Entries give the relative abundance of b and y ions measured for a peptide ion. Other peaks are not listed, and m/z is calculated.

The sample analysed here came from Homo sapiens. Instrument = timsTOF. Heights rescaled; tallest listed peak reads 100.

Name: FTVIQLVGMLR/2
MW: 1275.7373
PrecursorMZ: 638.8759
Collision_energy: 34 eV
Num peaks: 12
249.123 23 b(2)
348.192 34 b(3)
419.243 23 y(3)
461.276 42 b(4)
476.265 28 y(4)
575.333 27 y(5)
688.417 26 y(6)
702.419 10 b(6)
816.476 100 y(7)
929.560 35 y(8)
1028.629 15 y(9)
1129.676 12 y(10)

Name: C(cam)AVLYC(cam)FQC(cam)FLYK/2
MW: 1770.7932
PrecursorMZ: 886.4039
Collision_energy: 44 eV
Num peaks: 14
232.075 48 b(2)
310.176 34 y(2)
331.143 100 b(3)
423.260 30 y(3)
444.228 72 b(4)
570.329 58 y(4)
607.291 33 b(5)
730.359 33 y(5)
858.418 35 y(6)
1005.486 41 y(7)
1165.517 41 y(8)
1202.479 18 b(9)
1328.580 17 y(9)
1441.664 49 y(10)

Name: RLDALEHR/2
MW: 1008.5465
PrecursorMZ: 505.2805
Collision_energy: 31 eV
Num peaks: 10
312.178 88 y(2)
385.219 64 b(3)
441.220 42 y(3)
456.257 47 b(4)
554.305 41 y(4)
625.342 54 y(5)
698.383 100 b(6)
740.369 100 y(6)
835.442 51 b(7)
853.453 47 y(7)

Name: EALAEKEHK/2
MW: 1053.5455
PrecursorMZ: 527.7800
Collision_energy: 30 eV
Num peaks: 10
284.172 85 y(2)
385.208 76 b(4)
413.214 100 y(3)
514.251 100 b(5)
541.309 87 y(4)
670.352 65 y(5)
741.389 49 y(6)
771.388 51 b(7)
854.473 71 y(7)
925.510 82 y(8)

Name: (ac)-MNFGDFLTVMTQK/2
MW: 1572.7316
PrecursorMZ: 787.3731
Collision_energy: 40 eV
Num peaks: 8
492.191 66 b(4)
607.218 35 b(5)
707.376 100 y(6)
754.286 87 b(6)
820.460 43 y(7)
867.371 32 b(7)
967.528 60 y(8)
1067.487 19 b(9)

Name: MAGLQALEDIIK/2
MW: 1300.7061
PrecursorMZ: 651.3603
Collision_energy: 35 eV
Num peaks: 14
203.085 25 b(2)
260.106 22 b(3)
373.190 30 b(4)
373.281 31 y(3)
488.308 43 y(4)
501.249 25 b(5)
572.286 40 b(6)
617.350 20 y(5)
730.435 24 y(6)
801.472 45 y(7)
929.440 15 b(9)
929.530 100 y(8)
1042.614 26 y(9)
1099.636 55 y(10)

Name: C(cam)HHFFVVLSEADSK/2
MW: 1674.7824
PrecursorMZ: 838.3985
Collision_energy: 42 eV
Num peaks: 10
298.097 47 b(2)
349.172 33 y(3)
435.156 65 b(3)
549.251 27 y(5)
582.224 58 b(4)
636.284 68 y(6)
729.293 18 b(5)
749.368 50 y(7)
828.361 22 b(6)
1094.573 100 y(10)

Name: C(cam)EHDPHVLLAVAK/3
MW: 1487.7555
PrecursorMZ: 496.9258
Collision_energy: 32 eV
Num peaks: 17
317.218 51 y(3)
388.255 21 y(4)
388.643 47 b(6)++
427.139 29 b(3)
438.177 8 b(7)++
474.305 32 y(9)++
494.719 100 b(8)++
501.340 18 y(5)
542.166 54 b(4)
551.261 36 b(9)++
586.779 40 b(10)++
614.424 34 y(6)
639.219 26 b(5)
713.492 19 y(7)
776.278 40 b(6)
947.604 18 y(9)
1172.552 31 b(10)

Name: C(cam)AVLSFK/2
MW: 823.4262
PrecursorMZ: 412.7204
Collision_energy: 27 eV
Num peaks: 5
331.143 61 b(3)
381.213 88 y(3)
494.297 96 y(4)
593.366 100 y(5)
664.403 22 y(6)

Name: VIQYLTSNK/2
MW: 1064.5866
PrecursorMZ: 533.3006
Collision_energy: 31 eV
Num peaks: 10
213.160 52 b(2)
261.156 65 y(2)
348.188 48 y(3)
449.235 100 y(4)
504.282 45 b(4)
562.320 63 y(5)
725.383 94 y(6)
853.441 42 y(7)
919.488 22 b(8)
966.525 36 y(8)

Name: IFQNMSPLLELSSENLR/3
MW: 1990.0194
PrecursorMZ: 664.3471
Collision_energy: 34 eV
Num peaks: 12
402.246 54 y(3)
503.261 100 b(4)
531.289 77 y(4)
618.321 62 y(5)
635.854 79 y(11)++
705.353 35 y(6)
721.334 31 b(6)
818.437 50 y(7)
931.471 82 b(8)
947.479 75 y(8)
1060.563 32 y(9)
1173.597 56 b(10)

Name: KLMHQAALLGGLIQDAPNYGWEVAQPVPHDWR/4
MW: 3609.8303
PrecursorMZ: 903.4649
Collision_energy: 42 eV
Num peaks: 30
361.198 40 y(2)
453.733 38 y(7)++
503.797 45 b(9)++
560.818 100 b(11)++
602.815 37 y(10)++
617.360 28 b(12)++
638.344 25 b(5)
673.902 36 b(13)++
709.381 4 b(6)
710.337 25 y(5)
737.932 44 b(14)++
780.419 36 b(7)
795.445 35 b(15)++
809.405 33 y(6)
830.964 50 b(16)++
870.418 11 y(14)++
893.503 11 b(8)
906.458 14 y(7)
975.966 33 y(16)++
1006.587 9 b(9)
1011.484 19 y(17)++
1034.517 14 y(8)
1068.998 32 y(18)++
1105.554 11 y(9)
1120.630 14 b(11)
1133.027 13 y(19)++
1189.569 15 y(20)++
1204.622 27 y(10)
1233.714 36 b(12)
1519.744 21 y(12)

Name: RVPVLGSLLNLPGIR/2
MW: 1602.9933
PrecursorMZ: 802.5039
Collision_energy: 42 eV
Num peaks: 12
442.277 62 y(4)
565.382 46 b(5)
622.404 50 b(6)
782.488 94 y(7)
935.604 45 b(9)
1039.626 50 y(10)
1049.647 60 b(10)
1162.731 65 b(11)
1251.778 100 y(12)
1348.831 37 y(13)
1429.889 58 b(14)
1447.900 9 y(14)